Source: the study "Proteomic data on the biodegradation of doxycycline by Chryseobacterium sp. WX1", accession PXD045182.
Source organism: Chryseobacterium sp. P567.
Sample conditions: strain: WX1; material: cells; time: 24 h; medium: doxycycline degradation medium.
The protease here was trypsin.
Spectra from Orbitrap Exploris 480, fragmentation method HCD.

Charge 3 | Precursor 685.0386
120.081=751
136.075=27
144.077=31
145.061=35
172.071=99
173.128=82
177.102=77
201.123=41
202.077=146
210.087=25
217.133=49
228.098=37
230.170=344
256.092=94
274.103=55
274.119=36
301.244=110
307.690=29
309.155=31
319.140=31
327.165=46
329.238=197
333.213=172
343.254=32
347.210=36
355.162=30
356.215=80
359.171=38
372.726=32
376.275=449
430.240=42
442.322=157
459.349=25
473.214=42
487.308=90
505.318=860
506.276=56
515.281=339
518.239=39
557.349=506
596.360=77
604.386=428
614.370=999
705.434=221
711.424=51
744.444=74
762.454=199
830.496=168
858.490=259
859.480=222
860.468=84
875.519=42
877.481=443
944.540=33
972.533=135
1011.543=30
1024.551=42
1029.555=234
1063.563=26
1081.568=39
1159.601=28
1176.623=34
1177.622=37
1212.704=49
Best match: (tmt)-VIDGPFNGFN(deam)GTVEK(tmt) [0.99]
Modifications: a TMT 6/10/11-plex tag on the N-terminus, deamidation on N10 and a TMT 6/10/11-plex tag on K15
Elemental formula: C88[13C]8H147N19[15N]2O28
Theoretical neutral mass: 2052.0934 Da
Matched intensity: 81%
From protein: Transcription termination/antitermination protein NusG (nusG, A0A0N0ZW52)
Precursor neutral mass: 2052.094 Da
Residues the ladder does not order: none
Ions assigned:
120.081=751 [immonium F]
136.075=27 [?]
144.077=31 [int. NG-CO]
145.061=35 [?]
172.071=99 [int. NG]
173.128=82 [int. TV-CO]
177.102=77 [?]
201.123=41 [int. TV]
202.077=146 [?]
210.087=25 [?]
217.133=49 [?]
228.098=37 [?]
230.170=344 [intact tag]
256.092=94 [int. N(deam)GT-H2O]
274.103=55 [int. N(deam)GT]
274.119=36 [?]
301.244=110 [a1]
307.690=29 [?]
309.155=31 [?]
319.140=31 [int. FNG]
327.165=46 [?]
329.238=197 [b1]
333.213=172 [?]
343.254=32 [?]
347.210=36 [?]
355.162=30 [?]
356.215=80 [?]
359.171=38 [int. PFN]
372.726=32 [y5-H2O++]
376.275=449 [y1]
430.240=42 [y6-H2O++]
442.322=157 [b2]
459.349=25 [?]
473.214=42 [?]
487.308=90 [y2-H2O]
505.318=860 [y2]
506.276=56 [?]
515.281=339 [?]
518.239=39 [?]
557.349=506 [b3]
596.360=77 [b4-H2O]
604.386=428 [y3]
614.370=999 [b4]
705.434=221 [y4]
711.424=51 [b5]
744.444=74 [y5-H2O]
762.454=199 [y5]
830.496=168 [a6]
858.490=259 [b6]
859.480=222 [?]
860.468=84 [?]
875.519=42 [?]
877.481=443 [y6]
944.540=33 [a7]
972.533=135 [b7]
1011.543=30 [b8-H2O]
1024.551=42 [y7]
1029.555=234 [b8]
1063.563=26 [y8-H2O]
1081.568=39 [y8]
1159.601=28 [b9-NH3]
1176.623=34 [b9]
1177.622=37 [b9 M+1]
1212.704=49 [?]